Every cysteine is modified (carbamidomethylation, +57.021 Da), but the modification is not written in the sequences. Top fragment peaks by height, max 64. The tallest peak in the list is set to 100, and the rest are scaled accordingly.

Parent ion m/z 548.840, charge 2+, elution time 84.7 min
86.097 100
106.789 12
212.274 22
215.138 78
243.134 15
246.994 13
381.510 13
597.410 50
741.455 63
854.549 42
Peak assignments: 597.410 = y5, 741.455 = y7 +GS, 854.549 = y8 +L, 243.134 = b2 +EL, 215.138 = a2, 86.097 = Imm-L/I
Rank 1: ELLGSPVLLR
Match probability: 90%
Alternatives: -
Formula: C50H89N13O14 | Calculated mass: 1095.6652 Da | Bond coverage: 3 of 9 | Order not fixed by the main ion series: E1-L2, G4-S5, P6-R10

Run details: Species sampled: Microbacterium sp. Conditions of this sample: strain: Viu2A. Protein cleavage by trypsin. Mass spectrometer used: Q Exactive HF.